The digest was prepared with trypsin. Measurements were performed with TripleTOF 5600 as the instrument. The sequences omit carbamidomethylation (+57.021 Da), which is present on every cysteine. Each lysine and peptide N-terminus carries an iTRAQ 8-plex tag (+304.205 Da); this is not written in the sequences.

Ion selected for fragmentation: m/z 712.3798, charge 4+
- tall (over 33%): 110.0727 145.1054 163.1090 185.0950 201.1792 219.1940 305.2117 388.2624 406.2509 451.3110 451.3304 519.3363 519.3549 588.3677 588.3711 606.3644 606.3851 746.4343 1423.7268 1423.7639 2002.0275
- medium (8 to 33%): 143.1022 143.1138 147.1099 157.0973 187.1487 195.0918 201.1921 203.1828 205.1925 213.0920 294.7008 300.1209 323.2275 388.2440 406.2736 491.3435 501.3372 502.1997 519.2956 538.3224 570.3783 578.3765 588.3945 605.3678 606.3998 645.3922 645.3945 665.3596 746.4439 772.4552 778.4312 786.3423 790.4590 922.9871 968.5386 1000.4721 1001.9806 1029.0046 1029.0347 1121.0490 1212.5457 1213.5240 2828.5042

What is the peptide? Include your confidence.
TLSPSPDSSDQRPTVEVTGHK
Match confidence: firm, 99%
Lower-ranked matches: none

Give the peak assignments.
  110.07 Imm-H
  305.21 intact tag
  406.25 b1
  451.31 y1
  491.34 a2
  501.34 b2-18
  519.30 y11^3
  519.34 b2
  578.38 a3
  588.37 b3-18
  588.37 y2
  606.39 b3
  645.39 y3
  746.44 y4
  772.46 b5-18
  778.43 y11^2
  790.46 b5
  922.99 y14^2
  1029.03 y16^2
  1121.05 b19-18^2
  2002.03 b16

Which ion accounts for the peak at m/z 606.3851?
Ion: b3. m/z: 606.3851. Corresponds to the first 3 residues (TLS), charge 1+.

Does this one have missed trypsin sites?
None present.

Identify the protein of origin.
Exosome complex component (Ahy_B09g097262, A0A444XNT4), residues 54 to 74.

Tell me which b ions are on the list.
b1, b2, b3, b5 and b16.